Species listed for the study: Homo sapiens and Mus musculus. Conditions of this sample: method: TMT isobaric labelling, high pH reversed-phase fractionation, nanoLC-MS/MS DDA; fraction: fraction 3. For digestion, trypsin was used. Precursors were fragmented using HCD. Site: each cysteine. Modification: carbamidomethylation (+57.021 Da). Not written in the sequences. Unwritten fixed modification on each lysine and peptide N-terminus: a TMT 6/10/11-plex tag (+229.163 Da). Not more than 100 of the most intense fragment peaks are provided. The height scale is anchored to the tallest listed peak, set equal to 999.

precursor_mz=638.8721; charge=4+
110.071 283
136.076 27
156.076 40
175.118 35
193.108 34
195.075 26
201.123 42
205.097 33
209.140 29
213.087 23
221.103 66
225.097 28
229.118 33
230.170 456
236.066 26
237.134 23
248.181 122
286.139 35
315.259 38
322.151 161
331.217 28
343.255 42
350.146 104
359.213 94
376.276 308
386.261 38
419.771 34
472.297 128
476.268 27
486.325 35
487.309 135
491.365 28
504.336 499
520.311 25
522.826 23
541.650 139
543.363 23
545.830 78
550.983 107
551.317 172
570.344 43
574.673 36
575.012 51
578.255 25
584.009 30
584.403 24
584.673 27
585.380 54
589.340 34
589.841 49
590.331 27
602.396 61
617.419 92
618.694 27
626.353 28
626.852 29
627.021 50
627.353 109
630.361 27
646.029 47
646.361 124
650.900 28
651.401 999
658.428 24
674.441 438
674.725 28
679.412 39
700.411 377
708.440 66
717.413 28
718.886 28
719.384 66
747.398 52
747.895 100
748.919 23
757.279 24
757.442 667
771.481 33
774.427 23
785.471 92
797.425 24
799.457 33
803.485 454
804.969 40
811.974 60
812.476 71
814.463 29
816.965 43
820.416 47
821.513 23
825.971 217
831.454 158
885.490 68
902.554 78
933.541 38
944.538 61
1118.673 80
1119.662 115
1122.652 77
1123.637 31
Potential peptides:
1) EIIDMIKPDHVEGIQK [99%]
Modified residues: only the fixed ones
Precursor mass error: -2.3 ppm
Explained intensity: 71%
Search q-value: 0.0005
Identified fragments:
110.071: immonium H
201.123: int ID-28
209.140: int HV-28
213.087: int PD
229.118: int ID
230.170: cleaved tag
237.134: int HV
286.139: int VEG
331.217: a1
350.146: int PDH
359.213: b1
376.276: y1
472.297: b2
486.325: y2-18
487.309: y2-17
504.336: y2
520.311: y7^2
550.983: b10^3
551.317: b10^3 isotope
570.344: int KPD
578.255: int PDHVE
584.009: b11^3
585.380: b3
602.396: int MIK
617.419: y3
626.353: y9^2
626.852: y9^2 isotope
627.021: b12^3
627.353: b12^3 isotope
646.029: b13^3
651.401: b7^2
674.441: y4
700.411: b4
757.442: b9^2
785.471: y5-18
803.485: y5
816.965: b10-18^2
825.971: b10^2
831.454: b5
902.554: y6
944.538: b6